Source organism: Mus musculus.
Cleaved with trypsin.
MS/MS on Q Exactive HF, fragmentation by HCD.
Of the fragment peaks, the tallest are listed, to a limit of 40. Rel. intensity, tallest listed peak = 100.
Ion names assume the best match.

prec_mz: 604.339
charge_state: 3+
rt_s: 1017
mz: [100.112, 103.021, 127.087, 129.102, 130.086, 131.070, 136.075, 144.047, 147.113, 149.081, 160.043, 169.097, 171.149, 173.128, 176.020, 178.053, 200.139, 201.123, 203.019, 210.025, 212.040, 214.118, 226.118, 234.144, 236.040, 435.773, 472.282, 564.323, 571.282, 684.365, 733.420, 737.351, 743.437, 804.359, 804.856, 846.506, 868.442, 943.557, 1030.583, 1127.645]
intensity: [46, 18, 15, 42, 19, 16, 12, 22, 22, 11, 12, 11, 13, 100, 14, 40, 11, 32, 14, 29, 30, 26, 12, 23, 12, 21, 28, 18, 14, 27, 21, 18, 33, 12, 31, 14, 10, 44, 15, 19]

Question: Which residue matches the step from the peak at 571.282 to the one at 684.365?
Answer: The distance between the peaks is 113.083, which fits the residue mass of leucine or isoleucine (L/I), 113.084.

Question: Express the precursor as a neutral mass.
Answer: Result 1809.995 Da; calc: (m/z − 1.00728) × 3.

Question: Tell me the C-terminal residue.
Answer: K (lysine).

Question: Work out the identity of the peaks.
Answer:
ion	m/z
y1 +K	147.113
y2 +S	234.144
y6	733.420
y7 +I	846.506
y8 +P	943.557
y8^2+	472.282
y9 +S	1030.583
y10 +P	1127.645
y10^2+	564.323
b2 +VN	214.118
b5 +NKD	571.282
b6 +L	684.365
b8 +PS	868.442
y1-H2O	129.102
y1-NH3	130.086

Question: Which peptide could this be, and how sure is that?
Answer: VNNKDLPSPIERTISK (confident, 99%)

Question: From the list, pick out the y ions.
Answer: y1, y2, y6, y7, y8, y9 and y10.

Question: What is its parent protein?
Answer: Immunoglobulin heavy constant gamma 2B (Ighg2b, P01867), residues 211 to 226 (not unique: other genes encoding it, 3).

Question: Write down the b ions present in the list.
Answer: b2, b5, b6 and b8.

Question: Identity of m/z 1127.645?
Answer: The ion at m/z 1127.645 is y10, corresponding to the last 10 residues (PSPIERTISK), charge 1+.